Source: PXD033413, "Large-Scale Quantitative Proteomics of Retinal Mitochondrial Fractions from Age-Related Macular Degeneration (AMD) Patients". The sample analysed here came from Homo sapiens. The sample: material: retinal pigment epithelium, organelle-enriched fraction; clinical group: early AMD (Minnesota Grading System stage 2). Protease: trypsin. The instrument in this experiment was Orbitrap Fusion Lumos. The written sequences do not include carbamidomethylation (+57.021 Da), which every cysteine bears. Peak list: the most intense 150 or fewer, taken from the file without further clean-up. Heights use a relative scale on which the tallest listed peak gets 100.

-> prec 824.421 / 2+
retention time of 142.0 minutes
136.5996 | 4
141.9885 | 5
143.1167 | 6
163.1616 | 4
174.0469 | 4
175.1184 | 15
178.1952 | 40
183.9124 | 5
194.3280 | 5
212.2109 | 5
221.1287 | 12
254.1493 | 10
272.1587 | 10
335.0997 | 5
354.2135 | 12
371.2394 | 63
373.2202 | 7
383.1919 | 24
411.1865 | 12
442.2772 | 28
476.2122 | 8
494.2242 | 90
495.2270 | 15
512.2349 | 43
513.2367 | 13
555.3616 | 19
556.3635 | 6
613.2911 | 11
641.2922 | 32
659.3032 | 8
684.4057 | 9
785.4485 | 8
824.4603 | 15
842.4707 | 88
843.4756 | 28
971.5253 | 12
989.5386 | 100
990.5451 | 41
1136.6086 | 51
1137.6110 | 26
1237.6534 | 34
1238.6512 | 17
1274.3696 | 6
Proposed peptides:
1. [Gln->pyro-Glu]-QEGLTFFGTELAPVR 99%
Calculated mass: 1646.8304 Da | Neutral mass: 1646.827 Da
Assignments:
y1	175.1184
y3	371.2394
y4	442.2772
y5	555.3616
y6	684.4057
y7	785.4485
y8	842.4707
y9	989.5386
y10	1136.6086
y11	1237.6534
b4	411.1865
b5	512.2349
b6	659.3032
y3-NH3	354.2135
y9-H2O	971.5253
b5-H2O	494.2242
b6-H2O	641.2922
a4	383.1919
internal GLT-H2O	254.1493
internal GLT	272.1587
b5-H2O 13C	495.2270
b5 13C	513.2367
y5 13C	556.3635
y8 13C	843.4756
y9 13C	990.5451
y10 13C	1137.6110
y11 13C	1238.6512